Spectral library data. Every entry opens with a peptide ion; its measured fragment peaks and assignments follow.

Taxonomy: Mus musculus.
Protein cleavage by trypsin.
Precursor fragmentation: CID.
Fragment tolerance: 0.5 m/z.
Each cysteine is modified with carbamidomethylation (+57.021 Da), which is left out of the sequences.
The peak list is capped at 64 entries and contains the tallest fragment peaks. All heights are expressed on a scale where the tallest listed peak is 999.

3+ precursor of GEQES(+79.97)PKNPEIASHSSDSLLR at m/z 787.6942
448.9 28
457.8 56
488.3 52 y4
489.3 20 y4 iso1
501.6 51
528.1 23
539.8 29 b10-H3PO4++
584.2 25
593.7 27
596.4 32 b11-H3PO4++
599.4 84
619.4 28
623.7 22
677.2 36
681.3 24
687.5 39
690.4 190 y6
693.1 36
703.9 21
706.3 32
707.2 31
714.6 19
720.1 71
720.9 23
730.6 111
737.5 21
739.4 455
743.7 45
749.4 295
750.3 21
755.3 999 precursor-H3PO4+++
756.0 331
761.3 33
762.1 28
763.3 37
764.0 20
764.9 23
766.8 28
769.8 23
770.7 48
772.5 24
776.1 98
777.5 111 y7
778.7 63
779.5 31
828.5 29
836.6 23
846.2 20
859.4 35
876.2 114 y16++
876.9 50
879.5 32
910.7 19
914.6 30 y8
915.5 25
937.6 75
938.6 38
960.4 22
972.3 23
977.2 58
1001.5 32 y9
1002.5 27
1072.6 36 y10
1176.4 39 b10
Est. probability: 0.99